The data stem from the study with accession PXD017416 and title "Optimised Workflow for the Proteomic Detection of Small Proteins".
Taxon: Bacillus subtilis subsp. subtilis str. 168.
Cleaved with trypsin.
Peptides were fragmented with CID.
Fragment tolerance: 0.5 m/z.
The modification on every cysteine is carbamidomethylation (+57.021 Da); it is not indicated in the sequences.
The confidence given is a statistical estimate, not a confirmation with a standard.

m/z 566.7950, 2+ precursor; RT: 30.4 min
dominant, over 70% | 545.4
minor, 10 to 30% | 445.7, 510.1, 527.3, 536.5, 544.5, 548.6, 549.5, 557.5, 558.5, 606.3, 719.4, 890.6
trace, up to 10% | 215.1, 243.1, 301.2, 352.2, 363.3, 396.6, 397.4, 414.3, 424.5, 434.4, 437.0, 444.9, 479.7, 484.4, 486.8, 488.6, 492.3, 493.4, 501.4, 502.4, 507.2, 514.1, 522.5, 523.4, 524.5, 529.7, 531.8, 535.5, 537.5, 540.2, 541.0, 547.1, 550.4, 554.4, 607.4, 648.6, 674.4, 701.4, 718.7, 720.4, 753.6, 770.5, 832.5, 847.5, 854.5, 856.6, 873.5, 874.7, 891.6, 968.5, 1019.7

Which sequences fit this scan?
IEK[+43.0058]LNETDK
Estimated confidence: fairly high, 90%
Competing matches: none found

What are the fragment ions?
  719.4 y6+
  890.6 y7+
  606.3 y5+
  527.3 b4+
  445.7 y7++
  414.3 b3+
  492.3 y4+
  873.5 y7-NH3+
  243.1 b2+
  397.4 b3-NH3+
  215.1 a2+
  363.3 y3+
  720.4 y6+ isotope
  1019.7 y8+
  854.5 b7-NH3+
  607.4 y5+ isotope
  493.4 y4+ isotope
  968.5 b8-H2O+
  891.6 y7+ isotope
  701.4 y6-H2O+
  770.5 b6+